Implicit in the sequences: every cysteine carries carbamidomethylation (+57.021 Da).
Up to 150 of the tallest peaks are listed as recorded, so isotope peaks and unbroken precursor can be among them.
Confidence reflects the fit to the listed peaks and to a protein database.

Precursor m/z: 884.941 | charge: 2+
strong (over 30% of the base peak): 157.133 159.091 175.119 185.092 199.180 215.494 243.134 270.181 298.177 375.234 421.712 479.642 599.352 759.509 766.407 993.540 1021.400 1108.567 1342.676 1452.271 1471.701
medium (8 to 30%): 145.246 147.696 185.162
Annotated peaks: 175.119: y1, 375.234: y3, 766.407: y6, 993.540: y8, 1108.567: y9, 1342.676: y11, 1471.701: y12, 185.092: b2, 298.177: b3, 270.181: a3, 243.134: internal IE
Best match: [+42.0106]-AAIESFDNIYLDLSR
Confidence in the match: 99%
Modified residues: acetylation on the N-terminus
Chemical formula: C79H121N19O27
Intensity explained: 57%
Backbone bonds with an ion: 8 of 14
Protein: FACT complex subunit POB3 (MMYC01_209816, A0A175VTJ5)
Protein's organism: Madurella mycetomatis
Neutral mass: 1767.867 Da
Residues whose order the peaks leave open: A1-A2, S5-F6, N8-I9, Y10-D12, L13-S14

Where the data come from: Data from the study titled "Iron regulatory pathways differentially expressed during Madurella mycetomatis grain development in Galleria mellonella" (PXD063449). The sample is from Madurella mycetomatis. The sample: strain: MM55; material: mycelia; treatment: iron limitation; time: 7 days; medium: iron-deplete yeast nitrogen base with glucose and glutamine, pH 6.5; extract: SDS lysate, FASP tryptic digest. Protein cleavage by trypsin. MS/MS on Q Exactive, fragmentation by HCD.